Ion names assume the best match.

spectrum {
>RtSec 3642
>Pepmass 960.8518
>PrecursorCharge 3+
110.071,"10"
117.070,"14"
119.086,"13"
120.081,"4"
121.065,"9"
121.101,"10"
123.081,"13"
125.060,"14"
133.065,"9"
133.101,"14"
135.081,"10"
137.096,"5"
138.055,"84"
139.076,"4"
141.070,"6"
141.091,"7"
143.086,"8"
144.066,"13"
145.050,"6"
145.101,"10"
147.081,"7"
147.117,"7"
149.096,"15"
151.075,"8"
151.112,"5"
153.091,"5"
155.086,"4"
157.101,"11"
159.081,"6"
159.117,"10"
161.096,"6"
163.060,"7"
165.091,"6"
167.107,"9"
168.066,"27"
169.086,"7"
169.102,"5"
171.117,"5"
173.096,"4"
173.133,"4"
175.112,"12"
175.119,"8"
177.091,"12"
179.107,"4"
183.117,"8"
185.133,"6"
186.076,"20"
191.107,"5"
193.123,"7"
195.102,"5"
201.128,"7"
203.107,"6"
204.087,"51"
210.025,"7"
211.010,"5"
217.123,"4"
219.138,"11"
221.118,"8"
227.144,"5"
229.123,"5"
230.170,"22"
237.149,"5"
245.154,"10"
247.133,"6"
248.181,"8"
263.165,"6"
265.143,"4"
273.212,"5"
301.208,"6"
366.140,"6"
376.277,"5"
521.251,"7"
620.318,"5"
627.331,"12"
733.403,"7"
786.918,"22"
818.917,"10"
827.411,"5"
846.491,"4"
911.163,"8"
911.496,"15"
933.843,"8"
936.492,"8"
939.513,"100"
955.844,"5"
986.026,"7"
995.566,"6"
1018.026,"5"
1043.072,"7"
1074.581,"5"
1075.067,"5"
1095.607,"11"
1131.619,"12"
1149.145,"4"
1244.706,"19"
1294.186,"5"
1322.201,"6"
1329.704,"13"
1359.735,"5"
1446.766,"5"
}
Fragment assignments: 175.119 (y1) | 521.251 (y5) | 620.318 (y6) | 733.403 (y7) | 846.491 (y8) | 1131.619 (y11) | 1244.706 (y12) | 1359.735 (y13) | 1446.766 (y14) | 995.566 (y17 2+) | 1095.607 (y19 2+) | 301.208 (b1) | 818.917 (b11 2+) | 1018.026 (b15 2+) | 195.102 (y3-H2O 2+) | 627.331 (b4-CH4SO) | 827.411 (b6-CH4SO) | 1294.186 (b21-H2O 2+) | 273.212 (a1) | 939.513 (precursor-CH4SO 3+) | 230.170 (whole tag)
Proposed peptides:
* [TMT6plex]-AM[Oxidation]QDAEVSK[TMT6plex]SDIGEVILVGGMTR [0.90]
PTMs: a TMT 6/10/11-plex tag on the N-terminus, oxidation on M2 and a TMT 6/10/11-plex tag on K9 | Monoisotopic mass: 2879.5138 Da | Error: +6.9 ppm | Matched intensity: 26% | From protein: Stress-70 protein, mitochondrial (Hspa9, P38647) | Organism: Mus musculus | Residues whose order the peaks leave open: M2-D4, A5-E6, V7-K9, G13-V15, G19-T22

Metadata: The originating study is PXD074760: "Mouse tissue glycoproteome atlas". The origin of the sample is Mus musculus. Sample details: strain: C57BL/6N; material: small intestine; extract: glycopeptide enriched (ZIC-HILIC); sex: 5 male and 5 female mice plus pooled reference in one TMT set. The peptides come from proteins digested with trypsin. Acquisition details: instrument Orbitrap Exploris 240, fragmentation HCD.